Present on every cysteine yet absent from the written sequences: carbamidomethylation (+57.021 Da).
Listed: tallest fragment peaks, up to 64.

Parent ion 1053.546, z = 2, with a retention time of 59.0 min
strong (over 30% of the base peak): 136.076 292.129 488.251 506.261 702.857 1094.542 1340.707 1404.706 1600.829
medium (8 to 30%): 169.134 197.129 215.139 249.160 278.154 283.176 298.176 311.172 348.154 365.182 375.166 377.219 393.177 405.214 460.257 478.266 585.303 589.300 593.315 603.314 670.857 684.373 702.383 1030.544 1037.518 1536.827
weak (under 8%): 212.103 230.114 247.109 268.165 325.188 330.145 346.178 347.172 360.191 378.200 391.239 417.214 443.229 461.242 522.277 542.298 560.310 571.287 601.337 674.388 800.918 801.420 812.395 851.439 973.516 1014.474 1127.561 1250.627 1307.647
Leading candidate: AGYITPVPGGVGPM[Oxidation]TVAMLMK, high, 99%
Modifications: oxidation on M14
Molecular formula: C94H156N22O26S3
Matched intensity: 79%
Protein: Bifunctional methylenetetrahydrofolate dehydrogenase/cyclohydrolase, mitochondrial (MTHFD2, P13995)
Residues: 302-322
Protein's organism: Homo sapiens
Neutral mass: 2105.077 Da
Order not shown by the fragments: A1-Y3, G10-V11, P13-V16, M20-K21
Assignments: imm(Y) (136.076); internal PV-CO (169.134); internal PV (197.129); internal PGG (212.103); internal IT (215.139); y2 (278.154); b3 (292.129); internal TPV (298.176); internal VPGG (311.172); internal YIT-H2O (360.191); a4 (377.219); internal YIT (378.200); y3 (391.239); b4 (405.214); a5 (478.266); b5-H2O (488.251); b5 (506.261); y4 (522.277); b6-H2O (585.303); y5 (593.315); b6 (603.314); y14-CH4SO(2+) (670.857); a7 (674.388); b7-H2O (684.373); b7 (702.383); y14(2+) (702.857); y16(2+) (800.918); y16(2+) M+1 (801.420); y17(2+) (851.439); y9-CH4SO (973.516); y10-CH4SO (1030.544); y9 (1037.518); y10 (1094.542); y12 (1250.627); y13 (1307.647); y14-CH4SO (1340.707); y14 (1404.706); y16-CH4SO (1536.827); y16 (1600.829)

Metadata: The sample material stems from Homo sapiens. The protein sample was treated with trypsin for digestion. Ions fragmented via HCD.